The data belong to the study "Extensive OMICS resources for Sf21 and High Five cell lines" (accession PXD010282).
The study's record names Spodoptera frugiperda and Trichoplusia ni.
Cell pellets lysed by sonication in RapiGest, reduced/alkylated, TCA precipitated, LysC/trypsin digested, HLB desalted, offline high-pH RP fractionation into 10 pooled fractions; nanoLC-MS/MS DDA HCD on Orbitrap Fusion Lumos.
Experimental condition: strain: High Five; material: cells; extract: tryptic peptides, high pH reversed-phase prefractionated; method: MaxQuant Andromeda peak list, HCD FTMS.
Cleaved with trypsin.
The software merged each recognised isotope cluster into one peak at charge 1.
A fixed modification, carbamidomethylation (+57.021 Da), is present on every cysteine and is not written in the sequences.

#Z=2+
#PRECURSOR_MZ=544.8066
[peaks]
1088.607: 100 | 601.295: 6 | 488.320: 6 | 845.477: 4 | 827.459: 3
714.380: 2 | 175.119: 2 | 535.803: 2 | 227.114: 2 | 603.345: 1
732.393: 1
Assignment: SRLEDILSR
Match confidence: firm, 99%
Mods: none; Formula: C45H81N15O16; Monoisotopic mass: 1087.5986 Da; Precursor mass error: +0.1 ppm; Intensity explained: 100%; Taxon: Trichoplusia ni; Neutral mass: 1087.599 Da; Residues the ladder does not order: S1-R2
Interpreted peaks:
* 175.119 = y1
* 227.114 = b2-NH3
* 488.320 = y4
* 535.803 = prec-H2O²⁺
* 601.295 = b5
* 603.345 = y5
* 714.380 = b6
* 732.393 = y6
* 827.459 = b7
* 845.477 = y7
* 1088.607 = prec